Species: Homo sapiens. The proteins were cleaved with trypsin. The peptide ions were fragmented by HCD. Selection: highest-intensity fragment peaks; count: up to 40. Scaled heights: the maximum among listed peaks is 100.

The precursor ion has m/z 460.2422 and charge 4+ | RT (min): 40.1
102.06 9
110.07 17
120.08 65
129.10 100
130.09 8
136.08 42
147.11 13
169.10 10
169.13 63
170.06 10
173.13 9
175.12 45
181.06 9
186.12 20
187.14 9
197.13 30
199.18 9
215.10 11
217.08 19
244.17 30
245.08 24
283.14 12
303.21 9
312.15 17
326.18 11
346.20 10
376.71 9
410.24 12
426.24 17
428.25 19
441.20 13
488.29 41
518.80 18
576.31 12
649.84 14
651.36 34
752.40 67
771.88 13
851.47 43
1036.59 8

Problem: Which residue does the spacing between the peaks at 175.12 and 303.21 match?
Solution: Here the gap is 128.09, a match for lysine (K) with its residue mass of 128.09.

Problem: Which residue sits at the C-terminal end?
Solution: The residue is arginine (R).

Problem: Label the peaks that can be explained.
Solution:
- Imm-E, 102.06
- Imm-F, 120.08
- Imm-Y, 136.08
- a2, 169.13
- y1, 175.12
- internal-GK, 186.12
- b2, 197.13
- internal-VD, 215.10
- internal-DE-CO, 217.08
- internal-DE, 245.08
- y2, 303.21
- internal-PVD, 312.15
- y5(2+), 326.18
- y9(3+), 346.20
- y6(2+), 376.71
- y7(2+), 426.24
- internal-PVDE, 441.20
- y4, 488.29
- y9(2+), 518.80
- y10(2+), 576.31
- y11(2+), 649.84
- y5, 651.36
- y6, 752.40
- y13(2+), 771.88
- y7, 851.47
- y9, 1036.59

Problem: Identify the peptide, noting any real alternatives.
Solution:
- VPVDEFDGKVTYGQKR | almost certain